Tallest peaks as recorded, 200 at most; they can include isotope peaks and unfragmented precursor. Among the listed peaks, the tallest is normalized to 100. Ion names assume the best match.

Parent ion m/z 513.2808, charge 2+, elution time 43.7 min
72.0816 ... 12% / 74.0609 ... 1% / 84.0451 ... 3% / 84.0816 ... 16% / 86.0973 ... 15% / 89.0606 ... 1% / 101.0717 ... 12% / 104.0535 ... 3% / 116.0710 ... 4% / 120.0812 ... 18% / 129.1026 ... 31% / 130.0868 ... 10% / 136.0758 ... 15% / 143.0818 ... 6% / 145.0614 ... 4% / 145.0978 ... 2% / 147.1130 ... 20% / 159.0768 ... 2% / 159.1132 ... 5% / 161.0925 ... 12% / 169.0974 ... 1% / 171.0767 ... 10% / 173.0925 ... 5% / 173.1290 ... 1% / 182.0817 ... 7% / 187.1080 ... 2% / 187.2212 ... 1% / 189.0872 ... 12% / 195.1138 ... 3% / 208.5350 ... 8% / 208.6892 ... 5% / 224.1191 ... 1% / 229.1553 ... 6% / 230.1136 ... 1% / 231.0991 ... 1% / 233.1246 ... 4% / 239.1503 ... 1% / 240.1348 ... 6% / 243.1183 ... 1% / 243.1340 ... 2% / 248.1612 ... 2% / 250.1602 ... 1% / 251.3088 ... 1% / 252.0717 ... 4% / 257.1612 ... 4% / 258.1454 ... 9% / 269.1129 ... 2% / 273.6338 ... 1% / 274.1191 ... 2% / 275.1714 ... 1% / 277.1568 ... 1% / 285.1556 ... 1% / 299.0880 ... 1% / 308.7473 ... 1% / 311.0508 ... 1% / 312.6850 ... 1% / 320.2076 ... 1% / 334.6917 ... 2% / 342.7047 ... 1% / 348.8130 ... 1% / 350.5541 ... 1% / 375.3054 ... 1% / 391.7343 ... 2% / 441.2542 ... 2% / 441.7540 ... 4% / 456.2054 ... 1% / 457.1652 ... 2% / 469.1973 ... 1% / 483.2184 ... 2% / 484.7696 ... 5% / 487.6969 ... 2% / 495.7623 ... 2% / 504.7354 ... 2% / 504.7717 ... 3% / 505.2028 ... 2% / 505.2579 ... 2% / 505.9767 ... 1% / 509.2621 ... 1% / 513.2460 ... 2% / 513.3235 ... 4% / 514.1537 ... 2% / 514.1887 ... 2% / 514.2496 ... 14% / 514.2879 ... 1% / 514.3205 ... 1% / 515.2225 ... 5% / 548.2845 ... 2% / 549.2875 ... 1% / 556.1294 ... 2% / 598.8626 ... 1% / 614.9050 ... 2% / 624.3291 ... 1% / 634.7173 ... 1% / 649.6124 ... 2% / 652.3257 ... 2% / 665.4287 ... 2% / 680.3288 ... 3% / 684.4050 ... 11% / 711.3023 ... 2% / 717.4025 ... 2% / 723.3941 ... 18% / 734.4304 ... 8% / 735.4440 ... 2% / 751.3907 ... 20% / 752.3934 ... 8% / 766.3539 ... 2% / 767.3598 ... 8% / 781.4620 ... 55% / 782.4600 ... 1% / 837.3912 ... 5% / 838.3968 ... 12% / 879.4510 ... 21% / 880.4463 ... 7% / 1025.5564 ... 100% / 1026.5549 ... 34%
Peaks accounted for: y1 +K at 147.1130, y2 +Q at 275.1714, y6 at 734.4304, y7^2 +F at 441.2542, y8^2 +S at 484.7696, b2 +GS at 145.0614, b5 +FGR at 505.2579, b6 +F at 652.3257, b7 +V at 751.3907, b8 +Q at 879.4510, y1-H2O at 129.1026, y1-NH3 at 130.0868, y2-H2O at 257.1612, y2-NH3 at 258.1454, y6-NH3 at 717.4025, b3-H2O at 274.1191, a6 at 624.3291, a7 at 723.3941, p-NH3^2 at 504.7717, p at 1025.5564, imm. V at 72.0816, imm. Q-NH3 at 84.0451, imm. K-NH3 at 84.0816, imm. Q at 101.0717, imm. F at 120.0812, b7 M+1 at 752.3934, p M+1 at 1026.5549
Interpretation: GSFGRFVQK [0.99]
Elemental formula: C47H72N14O12 | Intensity explained: 52% | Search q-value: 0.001 | Protein match: Cytoplasmic dynein 2 heavy chain 1 (DYNC2H1, Q8NCM8) | Residues: 257-265 | Residues the ladder does not order: G4-R5

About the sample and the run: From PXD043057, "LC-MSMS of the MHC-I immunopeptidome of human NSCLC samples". Organism: Homo sapiens. Sample details: material: lung tumor tissue; clinical group: non-small cell lung carcinoma; extract: MHC class I immunoprecipitation (W6/32), eluted peptides. Digestion enzyme: none used. Measurements were performed with orbitrap as the instrument.